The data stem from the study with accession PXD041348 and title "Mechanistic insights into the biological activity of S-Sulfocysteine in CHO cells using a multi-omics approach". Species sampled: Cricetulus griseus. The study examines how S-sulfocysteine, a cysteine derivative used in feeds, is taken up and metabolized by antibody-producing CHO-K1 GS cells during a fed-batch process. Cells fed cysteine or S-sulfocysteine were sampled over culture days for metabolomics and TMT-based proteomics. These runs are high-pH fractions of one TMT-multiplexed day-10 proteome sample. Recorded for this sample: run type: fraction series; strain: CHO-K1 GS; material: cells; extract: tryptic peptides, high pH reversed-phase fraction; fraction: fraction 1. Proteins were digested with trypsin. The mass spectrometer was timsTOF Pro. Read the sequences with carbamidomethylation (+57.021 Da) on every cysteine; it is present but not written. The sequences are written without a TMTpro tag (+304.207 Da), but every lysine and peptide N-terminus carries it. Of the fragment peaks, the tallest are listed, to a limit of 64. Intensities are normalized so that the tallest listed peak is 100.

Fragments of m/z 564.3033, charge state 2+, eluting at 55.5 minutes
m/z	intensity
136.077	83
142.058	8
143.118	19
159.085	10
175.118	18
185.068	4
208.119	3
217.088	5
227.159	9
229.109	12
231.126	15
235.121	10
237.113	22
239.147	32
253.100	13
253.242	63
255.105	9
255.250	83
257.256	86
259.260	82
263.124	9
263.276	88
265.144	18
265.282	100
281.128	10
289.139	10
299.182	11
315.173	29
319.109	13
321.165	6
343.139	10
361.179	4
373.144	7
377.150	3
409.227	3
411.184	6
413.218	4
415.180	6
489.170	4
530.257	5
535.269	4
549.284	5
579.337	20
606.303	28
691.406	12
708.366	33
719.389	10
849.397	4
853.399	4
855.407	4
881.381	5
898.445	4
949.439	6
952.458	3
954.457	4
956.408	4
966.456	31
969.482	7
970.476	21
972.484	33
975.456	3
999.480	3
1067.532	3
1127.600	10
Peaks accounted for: 136.077 = Y immonium, 175.118 = y1, 549.284 = b2, 606.303 = b3, 708.366 = y6, 719.389 = b4, 1127.600 = precursor
Candidate: DEGIAYR
Match confidence: 55%
Competing matches: none in contention